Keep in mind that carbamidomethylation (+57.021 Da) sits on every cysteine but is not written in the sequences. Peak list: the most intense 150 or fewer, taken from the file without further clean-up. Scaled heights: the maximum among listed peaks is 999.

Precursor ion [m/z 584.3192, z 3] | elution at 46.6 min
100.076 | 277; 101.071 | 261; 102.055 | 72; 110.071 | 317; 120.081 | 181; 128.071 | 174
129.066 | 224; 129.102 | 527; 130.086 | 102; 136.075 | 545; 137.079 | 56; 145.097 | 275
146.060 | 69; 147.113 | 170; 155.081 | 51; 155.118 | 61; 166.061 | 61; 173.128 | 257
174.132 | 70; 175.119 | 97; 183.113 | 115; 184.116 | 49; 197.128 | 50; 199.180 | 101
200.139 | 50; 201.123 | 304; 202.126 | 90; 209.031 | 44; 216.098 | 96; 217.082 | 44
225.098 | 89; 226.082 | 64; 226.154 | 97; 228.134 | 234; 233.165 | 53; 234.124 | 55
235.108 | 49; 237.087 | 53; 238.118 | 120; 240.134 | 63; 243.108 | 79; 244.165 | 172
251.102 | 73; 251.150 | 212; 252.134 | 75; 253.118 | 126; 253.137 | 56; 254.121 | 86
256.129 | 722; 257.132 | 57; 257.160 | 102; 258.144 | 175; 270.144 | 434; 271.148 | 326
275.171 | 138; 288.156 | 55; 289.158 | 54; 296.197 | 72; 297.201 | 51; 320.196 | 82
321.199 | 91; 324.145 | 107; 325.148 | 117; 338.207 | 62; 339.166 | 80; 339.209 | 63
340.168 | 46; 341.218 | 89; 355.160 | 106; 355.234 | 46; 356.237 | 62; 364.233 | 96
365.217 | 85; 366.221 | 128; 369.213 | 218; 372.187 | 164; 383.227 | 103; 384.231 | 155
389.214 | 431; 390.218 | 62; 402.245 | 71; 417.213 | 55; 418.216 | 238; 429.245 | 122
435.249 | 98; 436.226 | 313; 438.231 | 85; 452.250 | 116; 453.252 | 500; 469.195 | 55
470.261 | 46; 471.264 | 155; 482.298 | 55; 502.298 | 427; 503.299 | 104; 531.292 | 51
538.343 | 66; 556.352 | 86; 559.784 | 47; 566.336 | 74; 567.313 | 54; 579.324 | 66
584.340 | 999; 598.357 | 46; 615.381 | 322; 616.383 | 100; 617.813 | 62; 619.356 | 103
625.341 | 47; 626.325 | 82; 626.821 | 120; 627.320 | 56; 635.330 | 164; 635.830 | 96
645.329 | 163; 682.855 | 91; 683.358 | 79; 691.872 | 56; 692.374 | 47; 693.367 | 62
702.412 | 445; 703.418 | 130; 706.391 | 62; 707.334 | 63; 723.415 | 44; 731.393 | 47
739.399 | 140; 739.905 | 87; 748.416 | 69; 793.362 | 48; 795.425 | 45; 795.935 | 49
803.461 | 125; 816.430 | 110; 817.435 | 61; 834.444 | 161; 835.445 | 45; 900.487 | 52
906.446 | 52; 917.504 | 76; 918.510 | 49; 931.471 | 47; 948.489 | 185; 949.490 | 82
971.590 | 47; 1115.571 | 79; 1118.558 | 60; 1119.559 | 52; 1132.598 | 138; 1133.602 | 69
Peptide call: (fo)-VQLLHSQNTSLINQK (85%)
PTMs: formylation on the N-terminus
Share of listed intensity explained: 50%
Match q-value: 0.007
Ion assignments: b2+ = 256.129, y1-H2O+ = 129.102, y6+ = 702.412, y3+ = 389.214, y4+ = 502.298, y5+ = 615.381, Imm-H = 110.071, int. SL = 201.123, a1+ = 100.076, Imm-Q = 101.071, int. SL-CO = 173.128, a2+ = 228.134, b3+ = 369.213, int. LH = 251.150, b8+ = 948.489, y2-NH3+ = 258.144, b1+ = 128.071, y1+ = 147.113, y3-NH3+ = 372.187, y11++ = 635.330, b7+ = 834.444, y10+ = 1132.598, y2+ = 275.171, y6+ isotope = 703.418, y7+ = 803.461, y11-NH3++ = 626.821, b2-H2O+ = 238.118, int. SL-H2O = 183.113, b7-H2O+ = 816.430, y4+ isotope = 503.299, b5+ = 619.356, y1-NH3+ = 130.086, y2-H2O+ = 257.160, y5+ isotope = 616.383, int. SQ = 216.098, int. LLH = 364.233, y11++ isotope = 635.830, int. SL isotope = 202.126, a3+ = 341.218, int. HS = 225.098, b8+ isotope = 949.490, y11-H2O++ = 626.325, y10-NH3+ = 1115.571, int. QN = 243.108, y8+ = 917.504, int. SL-CO isotope = 174.132, y13++ = 748.416, y10+ isotope = 1133.602, b6+ = 706.391, y3+ isotope = 390.218, b7-H2O+ isotope = 817.435, b10-H2O+ = 1118.558, b2+ isotope = 257.132, y11-NH3++ isotope = 627.320, y12++ = 691.872, b4+ = 482.298, b10-H2O+ isotope = 1119.559, y8+ isotope = 918.510, b10-H2O++ = 559.784, b8-NH3+ = 931.471, y12++ isotope = 692.374, int. QLL = 355.234, y5-NH3+ = 598.357, b7+ isotope = 835.445

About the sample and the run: Taxon: Homo sapiens. Sample details: material: right atrium biopsy; clinical group: mitral valve regurgitation; fraction: 4. Protease: trypsin. Instrument: Q Exactive (fragmentation by HCD).